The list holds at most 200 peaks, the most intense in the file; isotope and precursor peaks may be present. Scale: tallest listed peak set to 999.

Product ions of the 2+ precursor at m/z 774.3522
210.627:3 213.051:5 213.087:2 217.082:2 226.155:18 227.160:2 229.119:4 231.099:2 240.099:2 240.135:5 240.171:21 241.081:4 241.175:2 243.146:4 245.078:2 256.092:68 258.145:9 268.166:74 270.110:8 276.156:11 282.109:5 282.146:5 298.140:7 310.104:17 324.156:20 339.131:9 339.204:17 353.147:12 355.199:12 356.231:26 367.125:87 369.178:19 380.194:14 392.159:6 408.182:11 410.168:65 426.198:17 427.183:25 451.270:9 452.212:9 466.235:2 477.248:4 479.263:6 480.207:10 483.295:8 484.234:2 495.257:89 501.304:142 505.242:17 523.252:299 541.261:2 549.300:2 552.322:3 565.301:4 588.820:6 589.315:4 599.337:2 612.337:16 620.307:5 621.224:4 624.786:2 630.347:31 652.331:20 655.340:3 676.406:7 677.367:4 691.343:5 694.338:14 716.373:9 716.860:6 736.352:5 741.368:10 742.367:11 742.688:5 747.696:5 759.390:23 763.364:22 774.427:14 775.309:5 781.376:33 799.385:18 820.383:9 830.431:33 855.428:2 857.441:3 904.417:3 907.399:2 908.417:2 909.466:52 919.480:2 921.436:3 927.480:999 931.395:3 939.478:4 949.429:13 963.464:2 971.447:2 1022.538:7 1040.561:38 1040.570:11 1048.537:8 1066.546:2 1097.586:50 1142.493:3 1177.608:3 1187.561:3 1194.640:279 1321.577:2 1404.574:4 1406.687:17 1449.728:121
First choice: AS(+79.97)DPGLPAEEPKEK [99%]
Mods: phosphorylation on S2
Precursor error: -1.1 ppm
Cleavages seen: 10 of 13
From protein: Multifunctional protein CAD (CAD, P27708)
Residues: 1858-1871
Observed mass: 1546.690 Da
Peak identities:
m/z 927.480: y8
m/z 523.252: b6-H3PO4
m/z 1194.640: y11
m/z 501.304: y4
m/z 268.166: int PGL
m/z 256.092: b3-H3PO4
m/z 410.168: b5-H3PO4
m/z 909.466: y8-H2O
m/z 1097.586: y10
m/z 1040.561: y9
m/z 830.431: y7
m/z 630.347: y5
m/z 427.183: int PAEE
m/z 759.390: y6
m/z 652.331: int PAEEPK
m/z 226.155: int PK
m/z 339.204: int GLPA
m/z 612.337: y5-H2O
m/z 949.429: b10-H3PO4
m/z 355.199: int EPK
m/z 353.147: b4-H3PO4
m/z 742.367: y6-NH3
m/z 276.156: y2
m/z 258.145: y2-H2O
m/z 820.383: b9-H3PO4
m/z 270.110: int DPG
m/z 483.295: y4-H2O
m/z 298.140: int PAE
m/z 588.820: y11-H2O 2+
m/z 691.343: b8-H3PO4
m/z 620.307: b7-H3PO4
m/z 565.301: int PGLPAE
m/z 621.224: b6
m/z 655.340: y12 2+
m/z 1177.608: y11-NH3
m/z 227.160: int PK iso1
m/z 213.087: int DP
m/z 549.300: y10 2+

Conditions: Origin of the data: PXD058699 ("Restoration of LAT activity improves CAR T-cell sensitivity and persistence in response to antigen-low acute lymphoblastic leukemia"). The sample was obtained from Homo sapiens. Digest: trypsin. The mass spectrometer was Q Exactive HF-X. The software merged each recognised isotope cluster into one peak at charge 1.